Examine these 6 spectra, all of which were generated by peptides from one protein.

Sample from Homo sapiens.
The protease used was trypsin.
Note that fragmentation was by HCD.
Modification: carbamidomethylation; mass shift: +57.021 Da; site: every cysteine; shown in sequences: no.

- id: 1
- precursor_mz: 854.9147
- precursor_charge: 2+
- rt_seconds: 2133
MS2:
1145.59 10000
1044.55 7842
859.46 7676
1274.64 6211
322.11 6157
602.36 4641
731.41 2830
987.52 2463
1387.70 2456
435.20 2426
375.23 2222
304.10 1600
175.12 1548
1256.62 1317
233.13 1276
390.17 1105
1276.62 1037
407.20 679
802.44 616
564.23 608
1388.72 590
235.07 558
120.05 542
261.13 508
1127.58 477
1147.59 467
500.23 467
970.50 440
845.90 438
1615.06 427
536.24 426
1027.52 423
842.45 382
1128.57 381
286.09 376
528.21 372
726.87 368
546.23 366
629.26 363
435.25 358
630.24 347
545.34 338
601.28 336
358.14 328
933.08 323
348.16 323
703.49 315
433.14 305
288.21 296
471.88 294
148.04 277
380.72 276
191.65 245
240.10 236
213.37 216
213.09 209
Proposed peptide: SSM[Oxidation]IETGQGAEGGLSLR
Match probability: 0.99
Identified fragments:
175.12	y1
288.21	y2
375.23	y3
545.34	y5
602.36	y6
731.41	y7
802.44	y8
859.46	y9
987.52	y10
1044.55	y11
1145.59	y12
1274.64	y13
322.11	b3
435.20	b4
564.23	b5
970.50	y10-NH3
1027.52	y11-NH3
1127.58	y12-H2O
1128.57	y12-NH3
1256.62	y13-H2O
304.10	b3-H2O
500.23	b5-CH4SO
546.23	b5-H2O
601.28	b6-CH4SO
407.20	a4
536.24	a5
845.90	parent-H2O²⁺
233.13	int. M[Oxidation]I-CO
235.07	int. SM[Oxidation]
261.13	int. M[Oxidation]I
348.16	int. SM[Oxidation]I
390.17	int. M[Oxidation]IE

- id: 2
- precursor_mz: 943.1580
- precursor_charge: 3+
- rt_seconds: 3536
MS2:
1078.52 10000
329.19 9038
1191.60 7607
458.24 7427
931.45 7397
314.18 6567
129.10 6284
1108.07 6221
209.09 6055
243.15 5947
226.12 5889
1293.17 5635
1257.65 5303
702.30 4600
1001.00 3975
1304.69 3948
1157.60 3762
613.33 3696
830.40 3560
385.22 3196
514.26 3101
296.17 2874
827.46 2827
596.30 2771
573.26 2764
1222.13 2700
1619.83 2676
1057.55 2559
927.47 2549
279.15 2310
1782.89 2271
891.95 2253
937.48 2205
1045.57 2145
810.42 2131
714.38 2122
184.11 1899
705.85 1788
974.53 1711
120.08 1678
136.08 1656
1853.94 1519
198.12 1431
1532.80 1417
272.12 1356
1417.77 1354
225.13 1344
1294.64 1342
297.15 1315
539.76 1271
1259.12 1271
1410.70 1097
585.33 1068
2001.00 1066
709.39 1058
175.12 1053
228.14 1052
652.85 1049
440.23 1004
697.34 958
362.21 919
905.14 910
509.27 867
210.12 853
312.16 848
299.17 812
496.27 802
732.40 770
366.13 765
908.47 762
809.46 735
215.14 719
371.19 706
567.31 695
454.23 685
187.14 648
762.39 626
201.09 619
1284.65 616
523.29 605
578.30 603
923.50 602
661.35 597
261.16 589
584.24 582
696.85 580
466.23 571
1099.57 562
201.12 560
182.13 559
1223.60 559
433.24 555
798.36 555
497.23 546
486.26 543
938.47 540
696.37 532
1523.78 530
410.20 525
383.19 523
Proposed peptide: NKAAEVTLFAYSDLLLFTKEDEPGR
Match probability: 0.99
Identified fragments:
175.12	y1
329.19	y3
458.24	y4
573.26	y5
702.30	y6
830.40	y7
931.45	y8
466.23	y8²⁺
1078.52	y9
539.76	y9²⁺
1191.60	y10
596.30	y10²⁺
1304.69	y11
652.85	y11²⁺
1417.77	y12
709.39	y12²⁺
1532.80	y13
1619.83	y14
810.42	y14²⁺
1782.89	y15
891.95	y15²⁺
1853.94	y16
927.47	y16²⁺
2001.00	y17
1001.00	y17²⁺
1057.55	y18²⁺
1108.07	y19²⁺
1157.60	y20²⁺
1222.13	y21²⁺
1257.65	y22²⁺
1293.17	y23²⁺
905.14	y24³⁺
243.15	b2
314.18	b3
385.22	b4
514.26	b5
613.33	b6
714.38	b7
827.46	b8
974.53	b9
1045.57	b10
523.29	b10²⁺
1410.70	b13
705.85	b13²⁺
1523.78	b14
762.39	b14²⁺
440.23	y4-H2O
1099.57	y19-NH3²⁺
1284.65	y23-NH3²⁺
225.13	b2-H2O
226.12	b2-NH3
296.17	b3-H2O
297.15	b3-NH3
184.11	b4-H2O²⁺
696.37	b7-H2O
809.46	b8-H2O
696.85	b13-H2O²⁺
697.34	b13-NH3²⁺
486.26	a5
937.48	parent-NH3³⁺
187.14	int. TL-CO
201.09	int. AE
201.12	int. VT
215.14	int. TL
261.16	int. LF
272.12	int. AAE
362.21	int. TLF
366.13	int. YSD
371.19	int. AAEV
120.08	imm. F
136.08	imm. Y

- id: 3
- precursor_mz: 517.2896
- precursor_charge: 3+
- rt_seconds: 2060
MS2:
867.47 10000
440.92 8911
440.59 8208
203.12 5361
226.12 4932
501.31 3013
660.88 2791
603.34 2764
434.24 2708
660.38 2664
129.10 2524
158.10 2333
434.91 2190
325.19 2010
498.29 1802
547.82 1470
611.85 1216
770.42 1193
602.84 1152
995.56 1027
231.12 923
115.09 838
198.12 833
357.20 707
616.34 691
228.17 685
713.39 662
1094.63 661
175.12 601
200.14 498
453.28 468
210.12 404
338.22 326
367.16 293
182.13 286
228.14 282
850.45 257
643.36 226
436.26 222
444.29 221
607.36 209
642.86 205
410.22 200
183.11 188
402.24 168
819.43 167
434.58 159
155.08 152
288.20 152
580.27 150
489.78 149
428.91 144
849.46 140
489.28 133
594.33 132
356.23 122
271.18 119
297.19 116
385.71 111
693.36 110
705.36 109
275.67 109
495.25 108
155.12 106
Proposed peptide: MVPQVKPGPDGGVLR
Match probability: 0.99
Identified fragments:
175.12	y1
288.20	y2
444.29	y4
501.31	y5
616.34	y6
713.39	y7
357.20	y7²⁺
770.42	y8
385.71	y8²⁺
867.47	y9
434.24	y9²⁺
995.56	y10
498.29	y10²⁺
1094.63	y11
547.82	y11²⁺
611.85	y12²⁺
660.38	y13²⁺
440.59	y13³⁺
231.12	b2
271.18	y2-NH3
849.46	y9-H2O
850.45	y9-NH3
489.28	y10-H2O²⁺
489.78	y10-NH3²⁺
602.84	y12-H2O²⁺
603.34	y12-NH3²⁺
203.12	a2
155.08	int. PG
198.12	int. PQ-CO
200.14	int. QV-CO
226.12	int. PQ
228.14	int. QV
228.17	int. VK
325.19	int. VPQ
356.23	int. QVK
367.16	int. PGPD
453.28	int. PQVK
607.36	int. PQVKPG
440.92	y13³⁺ isotope
660.88	y13²⁺ isotope

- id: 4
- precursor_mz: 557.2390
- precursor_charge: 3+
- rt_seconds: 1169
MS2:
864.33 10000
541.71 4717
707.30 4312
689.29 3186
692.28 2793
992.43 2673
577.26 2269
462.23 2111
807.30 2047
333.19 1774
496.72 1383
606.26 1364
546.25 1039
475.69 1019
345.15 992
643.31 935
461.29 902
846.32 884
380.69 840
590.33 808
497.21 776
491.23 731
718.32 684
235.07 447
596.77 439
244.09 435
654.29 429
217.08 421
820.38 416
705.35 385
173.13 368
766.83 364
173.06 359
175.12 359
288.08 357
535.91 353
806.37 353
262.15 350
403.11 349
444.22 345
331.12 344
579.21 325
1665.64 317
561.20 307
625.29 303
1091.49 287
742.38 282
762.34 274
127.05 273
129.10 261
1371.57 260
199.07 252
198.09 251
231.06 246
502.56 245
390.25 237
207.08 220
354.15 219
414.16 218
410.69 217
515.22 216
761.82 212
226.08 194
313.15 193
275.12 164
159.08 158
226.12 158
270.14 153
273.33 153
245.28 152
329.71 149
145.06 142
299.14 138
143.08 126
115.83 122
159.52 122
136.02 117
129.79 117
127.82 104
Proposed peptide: KM[Oxidation]SGADTVGDDDEASR
Match probability: 0.95
Identified fragments:
175.12	y1
262.15	y2
333.19	y3
462.23	y4
577.26	y5
692.28	y6
807.30	y7
864.33	y8
491.23	b5
606.26	b6
707.30	b7
354.15	b7²⁺
806.37	b8
444.22	y4-H2O
846.32	y8-H2O
643.31	b7-CH4SO
689.29	b7-H2O
345.15	b7-H2O²⁺
742.38	b8-CH4SO
535.91	parent-CH4SO³⁺
127.05	int. SG-H2O
145.06	int. SG
159.08	int. AS
173.06	int. GD
199.07	int. DT-H2O
207.08	int. M[Oxidation]S-CO
217.08	int. DT
231.06	int. DD
235.07	int. M[Oxidation]S
244.09	int. GAD
288.08	int. GDD
403.11	int. GDDD

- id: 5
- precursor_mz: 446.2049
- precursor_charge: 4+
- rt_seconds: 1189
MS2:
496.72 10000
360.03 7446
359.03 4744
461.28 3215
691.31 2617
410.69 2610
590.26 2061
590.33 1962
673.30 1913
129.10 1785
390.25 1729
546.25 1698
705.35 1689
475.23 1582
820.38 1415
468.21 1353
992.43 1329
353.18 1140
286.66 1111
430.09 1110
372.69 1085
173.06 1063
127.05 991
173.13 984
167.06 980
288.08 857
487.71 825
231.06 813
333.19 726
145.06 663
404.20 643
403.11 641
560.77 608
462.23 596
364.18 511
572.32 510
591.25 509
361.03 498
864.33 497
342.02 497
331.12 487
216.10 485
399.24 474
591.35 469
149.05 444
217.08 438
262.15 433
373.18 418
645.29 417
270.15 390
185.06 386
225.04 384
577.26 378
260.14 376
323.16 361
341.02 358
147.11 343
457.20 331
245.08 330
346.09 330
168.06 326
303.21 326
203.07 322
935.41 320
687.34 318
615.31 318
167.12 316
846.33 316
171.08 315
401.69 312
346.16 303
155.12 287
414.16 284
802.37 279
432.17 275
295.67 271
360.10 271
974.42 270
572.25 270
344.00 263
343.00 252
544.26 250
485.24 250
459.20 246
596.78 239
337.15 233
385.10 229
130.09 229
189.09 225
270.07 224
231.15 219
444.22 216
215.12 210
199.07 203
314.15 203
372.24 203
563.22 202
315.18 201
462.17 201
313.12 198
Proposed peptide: KMSGADTVGDDDEASRK
Match probability: 0.99
Identified fragments:
147.11	y1
303.21	y2
390.25	y3
461.28	y4
231.15	y4²⁺
590.33	y5
295.67	y5²⁺
705.35	y6
353.18	y6²⁺
820.38	y7
410.69	y7²⁺
935.41	y8
468.21	y8²⁺
992.43	y9
496.72	y9²⁺
546.25	y10²⁺
596.78	y11²⁺
260.14	b2
404.20	b4
475.23	b5
590.26	b6
691.31	b7
346.16	b7²⁺
129.10	y1-H2O
130.09	y1-NH3
372.24	y3-H2O
286.66	y5-H2O²⁺
687.34	y6-H2O
802.37	y7-H2O
401.69	y7-H2O²⁺
459.20	y8-H2O²⁺
974.42	y9-H2O
487.71	y9-H2O²⁺
645.29	y12-H2O²⁺
572.25	b6-H2O
673.30	b7-H2O
337.15	b7-H2O²⁺
127.05	int. SG-H2O
145.06	int. SG
173.06	int. GD
189.09	int. DT-CO
199.07	int. DT-H2O
203.07	int. DD-CO
216.10	int. SGA
217.08	int. DT
231.06	int. DD
245.08	int. DE
288.08	int. GDD
315.18	int. ASR
331.12	int. SGAD
346.09	int. DDD
360.10	int. DDE
403.11	int. GDDD
444.22	int. EASR

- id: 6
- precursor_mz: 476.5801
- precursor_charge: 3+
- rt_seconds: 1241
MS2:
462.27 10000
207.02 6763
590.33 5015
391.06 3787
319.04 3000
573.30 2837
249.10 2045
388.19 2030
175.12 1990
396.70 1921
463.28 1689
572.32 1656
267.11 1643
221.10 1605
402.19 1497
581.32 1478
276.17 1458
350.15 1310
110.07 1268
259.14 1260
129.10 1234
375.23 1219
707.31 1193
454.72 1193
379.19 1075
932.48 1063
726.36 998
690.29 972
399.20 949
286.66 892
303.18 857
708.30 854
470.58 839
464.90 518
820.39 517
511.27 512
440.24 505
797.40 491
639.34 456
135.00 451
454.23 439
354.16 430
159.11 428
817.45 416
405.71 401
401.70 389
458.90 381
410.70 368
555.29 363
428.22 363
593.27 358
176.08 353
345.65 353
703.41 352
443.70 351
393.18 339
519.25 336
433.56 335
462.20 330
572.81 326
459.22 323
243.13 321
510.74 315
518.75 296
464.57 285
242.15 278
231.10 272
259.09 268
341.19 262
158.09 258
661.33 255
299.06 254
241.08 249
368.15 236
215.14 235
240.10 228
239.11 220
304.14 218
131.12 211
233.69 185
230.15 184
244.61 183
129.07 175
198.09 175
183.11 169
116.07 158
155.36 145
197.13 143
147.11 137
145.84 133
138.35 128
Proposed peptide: EHTKDNLQSVTR
Match probability: 0.99
Identified fragments:
175.12	y1
276.17	y2
375.23	y3
462.27	y4
590.33	y5
703.41	y6
817.45	y7
932.48	y8
581.32	y10²⁺
433.56	y11³⁺
267.11	b2
368.15	b3
158.09	y1-NH3
259.14	y2-NH3
572.32	y5-H2O
573.30	y5-NH3
286.66	y5-H2O²⁺
572.81	y10-NH3²⁺
249.10	b2-H2O
350.15	b3-H2O
593.27	b5-H2O
707.31	b6-H2O
820.39	b7-H2O
410.70	b7-H2O²⁺
239.11	a2
470.58	parent-H2O³⁺
230.15	int. TK
242.15	int. LQ
110.07	imm. H

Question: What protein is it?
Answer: Regulator of G-protein signaling 3 (RGS3, P49796).

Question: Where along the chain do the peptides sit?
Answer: MVPQVKPGPDGGVLR (375-389), NKAAEVTLFAYSDLLLFTKEDEPGR (582-606), SSMIETGQGAEGGLSLR (916-932), KMSGADTVGDDDEASR (1005-1020), KMSGADTVGDDDEASRK (1005-1021), EHTKDNLQSVTR (1146-1157).

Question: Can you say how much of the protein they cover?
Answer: The sequence coverage is 86 of 1198 residues, equal to 7%.